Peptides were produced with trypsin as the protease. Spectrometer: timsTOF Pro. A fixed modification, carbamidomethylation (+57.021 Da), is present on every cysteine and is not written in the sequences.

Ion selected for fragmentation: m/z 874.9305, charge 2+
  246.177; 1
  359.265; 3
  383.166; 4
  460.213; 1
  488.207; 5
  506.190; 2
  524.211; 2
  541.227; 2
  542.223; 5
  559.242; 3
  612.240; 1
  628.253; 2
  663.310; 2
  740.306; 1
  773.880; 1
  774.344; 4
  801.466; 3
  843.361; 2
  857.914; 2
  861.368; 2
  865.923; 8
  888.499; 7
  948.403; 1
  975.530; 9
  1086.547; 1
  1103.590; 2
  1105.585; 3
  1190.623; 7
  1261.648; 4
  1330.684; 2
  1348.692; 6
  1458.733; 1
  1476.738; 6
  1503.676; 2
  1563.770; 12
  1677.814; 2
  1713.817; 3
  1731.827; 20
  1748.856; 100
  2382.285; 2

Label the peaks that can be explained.
  246.177 y2 +VK
  359.265 y3 +L
  801.466 y7
  888.499 y8 +S
  975.530 y9 +S
  1103.590 y10 +Q
  1190.623 y11 +S
  1261.648 y12 +A
  1348.692 y13 +S
  1476.738 y14 +Q
  1563.770 y15 +S
  1677.814 y16 +N
  488.207 b5
  559.242 b6 +A
  774.344 b8 +SQ
  861.368 b9 +S
  948.403 b10 +S
  1503.676 b15
  1086.547 y10-17
  1330.684 y13-18
  1458.733 y14-18
  773.880 y15-17(2+)
  383.166 b4-18
  541.227 b6-18
  542.223 b6-17
  628.253 b7-18
  843.361 b9-18
  460.213 a5
  865.923 precursor-18(2+)
  1748.856 precursor

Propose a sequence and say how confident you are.
ANSQSASQSSAEEILVK 0.99